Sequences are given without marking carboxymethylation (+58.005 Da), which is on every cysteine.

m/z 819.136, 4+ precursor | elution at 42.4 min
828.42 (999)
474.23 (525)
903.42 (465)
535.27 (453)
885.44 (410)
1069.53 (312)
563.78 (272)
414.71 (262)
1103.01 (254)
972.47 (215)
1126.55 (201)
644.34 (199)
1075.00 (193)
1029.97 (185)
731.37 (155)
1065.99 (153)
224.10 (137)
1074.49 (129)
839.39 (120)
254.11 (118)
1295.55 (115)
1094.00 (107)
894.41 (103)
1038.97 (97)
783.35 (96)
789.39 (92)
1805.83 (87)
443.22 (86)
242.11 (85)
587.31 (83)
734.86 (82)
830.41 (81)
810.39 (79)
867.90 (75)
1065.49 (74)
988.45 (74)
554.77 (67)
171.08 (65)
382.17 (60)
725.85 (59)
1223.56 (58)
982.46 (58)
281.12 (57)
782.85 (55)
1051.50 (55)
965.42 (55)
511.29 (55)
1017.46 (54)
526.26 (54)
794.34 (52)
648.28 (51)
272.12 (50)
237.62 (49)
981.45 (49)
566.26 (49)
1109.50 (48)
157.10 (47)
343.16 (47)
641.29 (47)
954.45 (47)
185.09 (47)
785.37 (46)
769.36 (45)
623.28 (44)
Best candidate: GPSGP[+15.9949]P[+15.9949]GP[+15.9949]DGNKGEP[+15.9949]GVLGAP[+15.9949]GTAGPSGPSGLP[+15.9949]GER
Match confidence: fair, 70%
Runners-up: nothing close
Observed mass: 3272.515 Da
Annotation: 474.23 -> y4; 237.62 -> y4++; 587.31 -> y5; 644.34 -> y6; 731.37 -> y7; 828.42 -> y8; 414.71 -> y8++; 885.44 -> y9; 443.22 -> y9++; 972.47 -> y10; 1069.53 -> y11; 535.27 -> y11++; 1126.55 -> y12; 563.78 -> y12++; 734.86 -> y16++; 242.11 -> b3; 1295.55 -> b14; 648.28 -> b14++; 782.85 -> b17++; 839.39 -> b18++; 867.90 -> b19++; 1805.83 -> b20; 903.42 -> b20++; 988.45 -> b22++; 1038.97 -> b23++; 1074.49 -> b24++; 1103.01 -> b25++; 1223.56 -> b28++; 526.26 -> y11-H2O++; 554.77 -> y12-H2O++; 725.85 -> y16-H2O++; 224.10 -> b3-H2O; 281.12 -> b4-H2O; 894.41 -> b20-H2O++; 1029.97 -> b23-H2O++; 1065.49 -> b24-H2O++; 1094.00 -> b25-H2O++; 157.10 -> internal-GV; 171.08 -> internal-GP[+15.9949]; 185.09 -> internal-PS; 254.11 -> internal-P[+15.9949]GT-H2O; 272.12 -> internal-P[+15.9949]GT; 343.16 -> internal-AP[+15.9949]GT; 511.29 -> internal-P[+15.9949]GVLGA; 783.35 -> b17++ isotope; 1065.99 -> b24-H2O++ isotope; 1075.00 -> b24++ isotope

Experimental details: The sample derives from Sus scrofa. Proteins were proteolysed with trypsin. Note that the instrument was Orbitrap Fusion.